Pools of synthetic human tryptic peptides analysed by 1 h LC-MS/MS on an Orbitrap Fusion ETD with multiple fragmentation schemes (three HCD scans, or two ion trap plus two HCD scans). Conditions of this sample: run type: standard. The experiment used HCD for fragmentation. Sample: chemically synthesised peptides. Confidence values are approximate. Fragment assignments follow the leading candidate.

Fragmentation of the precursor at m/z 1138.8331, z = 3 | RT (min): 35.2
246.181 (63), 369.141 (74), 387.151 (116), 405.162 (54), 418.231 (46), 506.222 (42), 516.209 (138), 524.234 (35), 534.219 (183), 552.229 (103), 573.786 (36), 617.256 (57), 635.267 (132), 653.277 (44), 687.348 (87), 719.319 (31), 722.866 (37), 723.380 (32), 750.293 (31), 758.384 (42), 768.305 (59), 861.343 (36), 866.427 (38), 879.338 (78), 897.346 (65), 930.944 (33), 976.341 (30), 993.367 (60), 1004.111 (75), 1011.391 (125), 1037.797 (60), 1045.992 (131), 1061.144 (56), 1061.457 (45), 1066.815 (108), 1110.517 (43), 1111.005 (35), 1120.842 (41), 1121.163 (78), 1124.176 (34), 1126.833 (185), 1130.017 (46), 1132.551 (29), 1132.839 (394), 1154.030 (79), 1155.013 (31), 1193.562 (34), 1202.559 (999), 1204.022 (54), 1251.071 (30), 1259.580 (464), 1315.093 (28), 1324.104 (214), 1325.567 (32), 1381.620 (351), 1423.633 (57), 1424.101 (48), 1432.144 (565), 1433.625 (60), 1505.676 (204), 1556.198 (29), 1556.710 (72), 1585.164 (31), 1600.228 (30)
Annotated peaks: y2+ (246.181); y4+ (418.231); y7+ (719.319); y11++ (573.786); y14++ (687.348); y15++ (722.866); y16++ (758.384); y18++ (866.427); y19++ (930.944); y21++ (1045.992); y22++ (1110.517); y23++ (1154.030); y24++ (1202.559); y25++ (1259.580); y26++ (1324.104); y27++ (1381.620); y28++ (1432.144); y29++ (1505.676); y30++ (1556.198); y30+++ (1037.797); y31+++ (1066.815); b4+ (405.162); b5+ (552.229); b6+ (653.277); b7+ (768.305); b8+ (897.346); b9+ (1011.391); b31++ (1585.164); y24-H2O++ (1193.562); y25-NH3++ (1251.071); y26-H2O++ (1315.093); y28-NH3++ (1423.633); b4-H2O+ (387.151); b5-H2O+ (534.219); b6-H2O+ (635.267); b7-H2O+ (750.293); b8-H2O+ (879.338); b9-H2O+ (993.367); a5+ (524.234); p-H2O+++ (1132.839); y30++ isotope (1556.710)
Top hit: ESSTFTDENPSETEESEAAGGIGKLEGEDGDVK
Chance of being right: 0.99
Other contenders: none
Modified residues: none; Monoisotopic mass: 3413.4754 Da; Share of listed intensity explained: 81%; Residues the ladder does not order: E1-S2, T13-E14, S16-E17, G20-I22, G23-E26, G27-D29, G30-D31, V32-K33